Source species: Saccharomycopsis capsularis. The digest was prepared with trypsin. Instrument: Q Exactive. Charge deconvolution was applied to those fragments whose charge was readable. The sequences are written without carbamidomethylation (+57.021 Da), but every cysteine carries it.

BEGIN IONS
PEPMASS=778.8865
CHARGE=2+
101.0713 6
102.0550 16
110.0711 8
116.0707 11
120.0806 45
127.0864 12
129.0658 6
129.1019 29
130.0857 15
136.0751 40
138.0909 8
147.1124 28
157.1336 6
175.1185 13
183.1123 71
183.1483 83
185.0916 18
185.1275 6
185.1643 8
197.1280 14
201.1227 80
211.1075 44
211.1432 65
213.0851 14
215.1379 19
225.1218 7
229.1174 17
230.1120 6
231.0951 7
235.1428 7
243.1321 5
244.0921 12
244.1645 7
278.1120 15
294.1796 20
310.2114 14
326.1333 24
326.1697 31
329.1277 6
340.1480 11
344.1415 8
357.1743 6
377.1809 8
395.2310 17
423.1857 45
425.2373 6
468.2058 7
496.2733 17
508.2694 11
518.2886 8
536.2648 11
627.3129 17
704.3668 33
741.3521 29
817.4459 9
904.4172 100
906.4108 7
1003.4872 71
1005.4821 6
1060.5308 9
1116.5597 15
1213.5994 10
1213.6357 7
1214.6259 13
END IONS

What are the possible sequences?
EVDPLVYNMTTFK
Confidence in the match: very high

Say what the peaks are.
{"147.1124": "y1", "294.1796": "y2", "395.2310": "y3", "496.2733": "y4", "627.3129": "y5", "741.3521": "y6", "904.4172": "y7", "1003.4872": "y8", "1116.5597": "y9", "1213.6357": "y10", "229.1174": "b2", "344.1415": "b3", "129.1019": "y1-H2O", "130.0857": "y1-NH3", "211.1075": "b2-H2O", "326.1333": "b3-H2O", "423.1857": "b4-H2O", "536.2648": "b5-H2O", "102.0550": "a1", "201.1227": "a2", "183.1483": "int(PL-CO)", "185.0916": "int(DP-CO)", "211.1432": "int(PL)", "213.0851": "int(DP)", "278.1120": "int(YN)", "310.2114": "int(PLV)", "326.1697": "int(DPL)", "377.1809": "int(VYN)", "425.2373": "int(VDPL)", "120.0806": "Imm-F", "136.0751": "Imm-Y"}

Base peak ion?
m/z 904.4172 corresponds to y7, i.e. the last 7 residues (YNMTTFK), charge 1+.

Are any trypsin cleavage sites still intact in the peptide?
No, none.

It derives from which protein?
Proteasome regulatory particle base subunit (DASC09_044850, A0AAV5QS84, Saccharomycopsis crataegensis), residues 142 to 154.

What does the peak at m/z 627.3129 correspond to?
The ion y5 gives the peak at m/z 627.3129; it corresponds to the last 5 residues (MTTFK), charge 1+.